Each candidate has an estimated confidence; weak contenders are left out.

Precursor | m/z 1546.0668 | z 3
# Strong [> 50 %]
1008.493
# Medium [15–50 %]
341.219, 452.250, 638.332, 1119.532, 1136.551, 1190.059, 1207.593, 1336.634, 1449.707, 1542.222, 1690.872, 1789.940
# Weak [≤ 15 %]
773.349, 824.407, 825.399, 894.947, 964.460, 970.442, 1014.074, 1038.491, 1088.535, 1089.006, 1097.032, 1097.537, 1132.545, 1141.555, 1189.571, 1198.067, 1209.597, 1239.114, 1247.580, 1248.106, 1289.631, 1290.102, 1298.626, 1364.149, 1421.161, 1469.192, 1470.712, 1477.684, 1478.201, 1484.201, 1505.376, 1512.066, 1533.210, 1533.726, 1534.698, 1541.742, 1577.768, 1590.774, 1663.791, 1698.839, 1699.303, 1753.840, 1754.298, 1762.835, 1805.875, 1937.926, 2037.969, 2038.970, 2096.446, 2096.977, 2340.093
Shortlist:
* QLVPTMC[Carbamidomethyl]GMPLNMH[Carbamidomethyl]LISSMVSDVTMDLQIEAQPSWWSFAK [20%]
* QLVPTM[Carbamidomethyl]C[Carbamidomethyl]GMPLNMHLISSMVSDVTMDLQIEAQPSWWSFAK [10%]
* QLVPTMC[Carbamidomethyl]GM[Carbamidomethyl]PLNMHLISSMVSDVTMDLQIEAQPSWWSFAK [5%]
The site of the modification is ambiguous.
Precursor neutral mass: 4635.179 Da
Annotation (first sequence): 1008.493 (y8) | 1336.634 (y11) | 1449.707 (y12) | 1207.593 (y10) | 341.219 (b3) | 1136.551 (y9) | 638.332 (y5) | 452.250 (y4) | 1690.872 (y14) | 1119.532 (y9-NH3) | 1805.875 (y15) | 1577.768 (y13) | 2038.970 (y17 13C) | 2037.969 (y17) | 1762.835 (b15-H2O) | 1189.571 (y10-H2O) | 894.947 (y15-NH3 2+) | 824.407 (y6)

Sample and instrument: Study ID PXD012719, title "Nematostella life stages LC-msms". The biological source of the sample is Nematostella vectensis. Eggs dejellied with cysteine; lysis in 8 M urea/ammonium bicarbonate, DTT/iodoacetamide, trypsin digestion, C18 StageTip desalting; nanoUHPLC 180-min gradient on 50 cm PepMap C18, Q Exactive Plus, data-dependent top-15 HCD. Proteins were digested with trypsin. Ion dissociation was performed by HCD.